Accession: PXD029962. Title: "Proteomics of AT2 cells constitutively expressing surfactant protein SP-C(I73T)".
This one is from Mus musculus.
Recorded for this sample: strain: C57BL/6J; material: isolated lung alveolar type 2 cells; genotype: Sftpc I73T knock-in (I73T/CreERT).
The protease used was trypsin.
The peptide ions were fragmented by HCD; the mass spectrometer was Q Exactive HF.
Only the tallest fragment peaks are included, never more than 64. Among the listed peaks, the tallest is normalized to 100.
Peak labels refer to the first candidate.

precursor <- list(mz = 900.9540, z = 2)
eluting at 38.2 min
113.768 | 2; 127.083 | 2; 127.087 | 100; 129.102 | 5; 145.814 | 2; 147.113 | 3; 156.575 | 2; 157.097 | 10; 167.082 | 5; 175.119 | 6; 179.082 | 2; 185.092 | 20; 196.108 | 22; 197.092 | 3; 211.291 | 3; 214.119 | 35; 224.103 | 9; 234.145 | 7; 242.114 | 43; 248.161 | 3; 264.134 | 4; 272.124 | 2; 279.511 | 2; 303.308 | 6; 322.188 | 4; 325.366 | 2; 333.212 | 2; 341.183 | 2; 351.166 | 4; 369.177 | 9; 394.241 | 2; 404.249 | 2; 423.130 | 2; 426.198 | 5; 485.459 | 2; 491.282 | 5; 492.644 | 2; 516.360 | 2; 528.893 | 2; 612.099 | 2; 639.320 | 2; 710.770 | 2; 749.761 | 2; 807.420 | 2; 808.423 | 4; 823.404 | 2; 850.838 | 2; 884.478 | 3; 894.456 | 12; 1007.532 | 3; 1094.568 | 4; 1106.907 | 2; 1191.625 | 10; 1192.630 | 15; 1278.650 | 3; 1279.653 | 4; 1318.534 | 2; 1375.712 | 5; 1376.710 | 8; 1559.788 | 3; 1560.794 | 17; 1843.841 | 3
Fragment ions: y1 +K (147.113), y2 +S (234.145), y3 +V (333.212), y4 +A (404.249), y5 +S (491.282), y8 +STQ (807.420), y9 +S (894.456), y10 +L (1007.532), y11 +S (1094.568), y12 +P (1191.625), y13 +S (1278.650), y14 +P (1375.712), y16 +PS (1559.788), b3 +GPS (242.114), b5 +PS (426.198), y1-H2O (129.102), b3-H2O (224.103), a2 (127.087), a3 (214.119), internal PS-CO (157.097), internal PS-H2O (167.082), internal PS (185.092), internal SPS (272.124), internal PSPS (369.177), y13 13C (1279.653), y14 13C (1376.710)
Shortlist: {"GPSPSPSPSLSSTQSAVSK": "99%"}
PTMs: none
Calculated mass: 1799.8901 Da
Precursor error: +1.8 ppm
Share of listed intensity explained: 69%
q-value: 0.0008
Cleavage: one end was not made by the enzyme
Order not shown by the fragments: G1-S3, P4-S5, S12-Q14